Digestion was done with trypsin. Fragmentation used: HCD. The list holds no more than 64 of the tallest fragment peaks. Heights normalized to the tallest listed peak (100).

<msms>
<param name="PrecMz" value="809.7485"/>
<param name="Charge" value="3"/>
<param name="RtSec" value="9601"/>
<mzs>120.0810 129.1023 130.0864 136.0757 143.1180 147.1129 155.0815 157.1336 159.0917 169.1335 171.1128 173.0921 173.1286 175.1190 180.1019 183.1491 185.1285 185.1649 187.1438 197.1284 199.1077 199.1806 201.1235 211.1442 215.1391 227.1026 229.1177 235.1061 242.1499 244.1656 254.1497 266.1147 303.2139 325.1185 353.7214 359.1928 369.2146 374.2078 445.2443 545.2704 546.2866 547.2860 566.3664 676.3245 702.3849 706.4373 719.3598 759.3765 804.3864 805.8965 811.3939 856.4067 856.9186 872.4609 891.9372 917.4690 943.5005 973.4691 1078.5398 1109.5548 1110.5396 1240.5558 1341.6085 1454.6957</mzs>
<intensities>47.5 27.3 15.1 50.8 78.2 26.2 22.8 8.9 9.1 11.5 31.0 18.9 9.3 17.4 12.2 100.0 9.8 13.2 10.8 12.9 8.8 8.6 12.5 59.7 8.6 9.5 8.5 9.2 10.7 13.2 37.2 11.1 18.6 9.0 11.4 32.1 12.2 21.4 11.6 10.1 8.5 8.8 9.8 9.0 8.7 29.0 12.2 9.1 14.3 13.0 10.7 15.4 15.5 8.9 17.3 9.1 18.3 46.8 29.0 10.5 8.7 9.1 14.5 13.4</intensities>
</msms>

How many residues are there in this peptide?
21 residues.

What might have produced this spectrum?
ATVPIYATGVLTC(cam)YIQEEDRK [firm]

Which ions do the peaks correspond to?
129.1023  y(1)-H2O
130.0864  y(1)-NH3
136.0757  imm(Y)
147.1129  y(1)
155.0815  b(2)-H2O
173.0921  b(2)
244.1656  a(3)
254.1497  b(3)-H2O
303.2139  y(2)
369.2146  b(4)
374.2078  internal PIY
445.2443  internal PIYA
547.2860  y(4)
676.3245  y(5)
719.3598  y(18)^3
804.3864  y(6)
805.8965  y(13)^2
891.9372  y(15)^2
917.4690  y(7)
973.4691  y(16)^2
1078.5398  y(18)^2
1240.5558  y(9)
1341.6085  y(10)
1454.6957  y(11)